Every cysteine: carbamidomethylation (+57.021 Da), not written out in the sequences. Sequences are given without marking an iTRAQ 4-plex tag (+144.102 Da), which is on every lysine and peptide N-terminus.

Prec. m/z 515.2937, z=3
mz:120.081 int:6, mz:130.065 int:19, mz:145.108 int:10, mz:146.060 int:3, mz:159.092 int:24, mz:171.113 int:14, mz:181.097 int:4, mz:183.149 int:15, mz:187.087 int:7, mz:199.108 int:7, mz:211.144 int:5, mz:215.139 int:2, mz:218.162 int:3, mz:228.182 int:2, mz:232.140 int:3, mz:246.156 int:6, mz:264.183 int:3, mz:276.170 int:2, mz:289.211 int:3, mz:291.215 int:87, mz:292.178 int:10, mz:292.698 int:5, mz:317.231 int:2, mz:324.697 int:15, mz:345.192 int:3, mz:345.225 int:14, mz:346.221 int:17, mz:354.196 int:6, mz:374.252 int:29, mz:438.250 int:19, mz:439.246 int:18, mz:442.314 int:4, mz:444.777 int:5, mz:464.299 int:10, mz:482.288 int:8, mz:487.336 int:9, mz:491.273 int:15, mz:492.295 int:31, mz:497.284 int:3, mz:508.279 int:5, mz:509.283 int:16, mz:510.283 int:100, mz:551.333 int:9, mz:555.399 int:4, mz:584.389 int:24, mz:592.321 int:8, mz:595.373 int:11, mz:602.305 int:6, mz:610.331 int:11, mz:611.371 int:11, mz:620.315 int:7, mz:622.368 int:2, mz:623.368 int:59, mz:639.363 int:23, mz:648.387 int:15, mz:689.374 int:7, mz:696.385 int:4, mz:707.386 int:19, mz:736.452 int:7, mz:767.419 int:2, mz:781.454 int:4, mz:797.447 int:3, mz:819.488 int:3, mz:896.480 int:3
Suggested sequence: TVFFWAPIM(+15.99)K (0.90)
Modified residues: oxidation on M9
Molecular formula: C71[13C]6H114N14[15N]2O15S
Monoisotopic mass: 1542.8512 Da
Intensity explained: 46%
Bonds covered: 8 of 9
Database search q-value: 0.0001
From protein: Mitochondrial pyruvate carrier 2 (Mpc2, Q9D023)
Organism: Mus musculus
Precursor neutral mass: 1542.859 Da
Residues the ladder does not order: W5-A6
Explained peaks:
mz:120.081 int:6 <imm. F>, mz:130.065 int:19 <none>, mz:145.108 int:10 <whole tag>, mz:146.060 int:3 <none>, mz:159.092 int:24 <imm. W>, mz:171.113 int:14 <none>, mz:181.097 int:4 <none>, mz:183.149 int:15 <none>, mz:187.087 int:7 <none>, mz:199.108 int:7 <none>, mz:211.144 int:5 <none>, mz:215.139 int:2 <none>, mz:218.162 int:3 <a1>, mz:228.182 int:2 <none>, mz:232.140 int:3 <none>, mz:246.156 int:6 <b1>, mz:264.183 int:3 <none>, mz:276.170 int:2 <y3++>, mz:289.211 int:3 <none>, mz:291.215 int:87 <y1>, mz:292.178 int:10 <none>, mz:292.698 int:5 <y4-CH4SO++>, mz:317.231 int:2 <a2>, mz:324.697 int:15 <y4++>, mz:345.192 int:3 <none>, mz:345.225 int:14 <b2>, mz:346.221 int:17 <none>, mz:354.196 int:6 <none>, mz:374.252 int:29 <y2-CH4SO>, mz:438.250 int:19 <y2>, mz:439.246 int:18 <none>, mz:442.314 int:4 <none>, mz:444.777 int:5 <none>, mz:464.299 int:10 <a3>, mz:482.288 int:8 <none>, mz:487.336 int:9 <y3-CH4SO>, mz:491.273 int:15 <none>, mz:492.295 int:31 <b3>, mz:497.284 int:3 <none>, mz:508.279 int:5 <none>, mz:509.283 int:16 <prec-H2O+++>, mz:510.283 int:100 <none>, mz:551.333 int:9 <y3>, mz:555.399 int:4 <none>, mz:584.389 int:24 <y4-CH4SO>, mz:592.321 int:8 <none>, mz:595.373 int:11 <none>, mz:602.305 int:6 <none>, mz:610.331 int:11 <none>, mz:611.371 int:11 <a4>, mz:620.315 int:7 <none>, mz:622.368 int:2 <none>, mz:623.368 int:59 <none>, mz:639.363 int:23 <b4>, mz:648.387 int:15 <y4>, mz:689.374 int:7 <none>, mz:696.385 int:4 <none>, mz:707.386 int:19 <none>, mz:736.452 int:7 <none>, mz:767.419 int:2 <none>, mz:781.454 int:4 <none>, mz:797.447 int:3 <none>, mz:819.488 int:3 <none>, mz:896.480 int:3 <b6>

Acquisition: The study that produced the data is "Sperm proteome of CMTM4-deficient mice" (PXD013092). organism=Mus musculus. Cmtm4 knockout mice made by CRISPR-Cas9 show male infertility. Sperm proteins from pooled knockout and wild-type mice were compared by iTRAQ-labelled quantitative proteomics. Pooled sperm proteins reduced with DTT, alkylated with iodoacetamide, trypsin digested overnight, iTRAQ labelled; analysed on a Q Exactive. Sample details: material: sperm; itraq mix: Cmtm4 knockout and wild type. The digest was prepared with trypsin. Mass spectrometer used: Q Exactive.